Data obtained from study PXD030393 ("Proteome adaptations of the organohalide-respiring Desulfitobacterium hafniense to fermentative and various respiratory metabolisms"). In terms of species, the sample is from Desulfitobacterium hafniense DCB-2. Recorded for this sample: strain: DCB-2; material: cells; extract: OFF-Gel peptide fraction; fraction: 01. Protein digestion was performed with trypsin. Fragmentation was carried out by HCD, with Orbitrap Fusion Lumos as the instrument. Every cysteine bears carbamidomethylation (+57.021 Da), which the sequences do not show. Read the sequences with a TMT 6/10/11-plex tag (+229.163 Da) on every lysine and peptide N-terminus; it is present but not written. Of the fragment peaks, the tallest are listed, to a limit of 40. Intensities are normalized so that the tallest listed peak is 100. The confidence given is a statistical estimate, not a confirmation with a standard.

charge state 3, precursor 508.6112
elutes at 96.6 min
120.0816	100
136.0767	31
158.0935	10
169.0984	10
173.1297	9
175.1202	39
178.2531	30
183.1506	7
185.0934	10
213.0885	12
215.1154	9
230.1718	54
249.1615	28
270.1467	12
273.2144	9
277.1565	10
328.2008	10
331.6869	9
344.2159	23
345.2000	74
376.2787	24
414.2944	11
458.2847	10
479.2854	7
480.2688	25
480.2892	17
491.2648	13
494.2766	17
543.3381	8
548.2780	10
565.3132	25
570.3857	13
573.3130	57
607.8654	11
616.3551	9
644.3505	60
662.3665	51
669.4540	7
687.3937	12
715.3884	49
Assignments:
120.0816,imm. F
345.2000,b1
644.3505,b4
573.3130,b3
230.1718,whole tag
662.3665,y6
715.3884,b5
175.1202,y1
565.3132,y5
494.2766,y4
687.3937,a5
270.1467,internal PAT
158.0935,y1-NH3
458.2847,b2
169.0984,internal PA
616.3551,a4
331.6869,y6++
ID: DIDAAFPATFAR (almost certain, 99%)
Modifications: only the fixed ones
Chemical formula: C67[13C]4H107N16[15N]O20
Monoisotopic mass: 1522.7983 Da
Mass error: +8.8 ppm
Matched intensity: 64%
Bonds covered: 9 of 11
Residues whose order the peaks leave open: T9-A11